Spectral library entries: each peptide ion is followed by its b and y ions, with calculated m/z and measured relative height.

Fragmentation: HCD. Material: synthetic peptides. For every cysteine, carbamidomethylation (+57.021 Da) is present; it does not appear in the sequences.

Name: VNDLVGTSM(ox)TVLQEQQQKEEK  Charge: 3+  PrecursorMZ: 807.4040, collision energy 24
214.1186 <12> "b2"
276.1554 <1> "y2"
329.1456 <37> "b3"
442.2296 <26> "b4"
541.2980 <9> "b5"
644.3306 <1> "y10^2"
744.3887 <1> "y12^2"
789.4101 <1> "y6"
817.9064 <3> "y13^2"
861.4224 <8> "y14^2"
911.9462 <9> "y15^2"
917.4687 <1> "y7"
940.4569 <100> "y16^2"
989.9911 <53> "y17^2"
1046.5112 <12> "y8"
1104.0466 <20> "y19^2"
1161.0681 <4> "y20^2"
1174.5698 <2> "y9"
1287.6539 <2> "y10"

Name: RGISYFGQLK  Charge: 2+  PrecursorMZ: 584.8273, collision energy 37
147.1128 <56> "y1"
214.1299 <1> "b2"
260.1969 <37> "y2"
327.2139 <4> "b3"
362.6925 <7> "b6^2"
388.2554 <1> "y3"
391.2032 <8> "b7^2"
414.2459 <8> "b4"
445.2769 <9> "y4"
577.3093 <68> "b5"
592.3453 <4> "y5"
724.3777 <44> "b6"
755.4086 <2> "y6"
781.3992 <65> "b7"
842.4407 <3> "y7"
909.4577 <100> "b8"
1012.5462 <3> "y9"
1022.5418 <15> "b9"

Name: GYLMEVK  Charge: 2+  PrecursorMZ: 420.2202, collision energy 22
147.1128 <3> "y1"
221.0921 <32> "b2"
246.1812 <9> "y2"
310.1778 <10> "y5^2"
334.1761 <7> "b3"
375.2238 <5> "y3"
391.7095 <5> "y6^2"
506.2643 <41> "y4"
619.3484 <100> "y5"

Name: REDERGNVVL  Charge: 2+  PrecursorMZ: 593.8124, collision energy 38
132.1019 <10> "y1"
231.1703 <20> "y2"
286.1510 <14> "b2"
343.6645 <27> "b5^2"
372.1752 <10> "b6^2"
401.1779 <100> "b3"
429.1967 <51> "b7^2"
478.7309 <40> "b8^2"
528.2651 <38> "b9^2"
530.2205 <29> "b4"
657.4042 <16> "y6"
743.3431 <4> "b6"
786.4468 <77> "y7"
901.4738 <19> "y8"
1030.5164 <27> "y9"

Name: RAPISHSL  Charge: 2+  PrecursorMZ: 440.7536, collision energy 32
110.0706 <92> "Imm-H"
132.1019 <6> "y1"
219.1339 <16> "y2"
228.1455 <6> "b2"
331.6903 <35> "b6^2"
356.1928 <7> "y3"
375.2063 <42> "b7^2"
438.2823 <25> "b4"
443.2249 <3> "y4"
525.3143 <100> "b5"
653.3617 <2> "y6"
662.3733 <16> "b6"

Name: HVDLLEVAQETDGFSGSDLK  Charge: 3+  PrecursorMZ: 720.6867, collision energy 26
147.1128 <8> "y1"
237.1346 <8> "b2"
260.1969 <8> "y2"
352.1616 <3> "b3"
354.1898 <11> "b6^2"
375.2238 <3> "y3"
403.7240 <33> "b7^2"
439.2425 <26> "b8^2"
462.2558 <3> "y4"
465.2456 <10> "b4"
513.7405 <2> "y10^2"
519.2773 <15> "y5"
567.7931 <18> "b10^2"
578.3297 <20> "b5"
606.3093 <35> "y6"
618.3170 <3> "b11^2"
707.3723 <100> "b6"
753.3777 <16> "y7"
806.4407 <72> "b7"
810.3992 <47> "y8"
877.4778 <44> "b8"
925.4261 <46> "y9"
1005.5364 <17> "b9"
1026.4739 <62> "y10"
1134.5790 <11> "b10"
1155.5165 <34> "y11"
1283.5750 <8> "y12"
1354.6121 <4> "y13"

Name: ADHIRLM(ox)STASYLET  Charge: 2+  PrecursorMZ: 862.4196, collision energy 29
120.0655 <4> "y1"
249.1081 <9> "y2"
324.1302 <17> "b3"
362.1922 <7> "y3"
427.2211 <3> "b7^2"
437.2143 <5> "b4"
470.7371 <4> "b8^2"
521.2609 <19> "b9^2"
525.2555 <3> "y4"
556.7795 <47> "b10^2"
593.3154 <9> "b5"
600.2955 <100> "b11^2"
681.8271 <47> "b12^2"
738.3692 <35> "b13^2"
769.3876 <1> "y13^2"
802.8905 <29> "b14^2"
853.4349 <16> "b7"
940.4669 <4> "b8"
1041.5146 <7> "b9"
1112.5518 <17> "b10"
1199.5837 <25> "b11"
1287.6249 <4> "y11"
1362.6471 <32> "b12"
1400.7090 <1> "y12"
1475.7311 <15> "b13"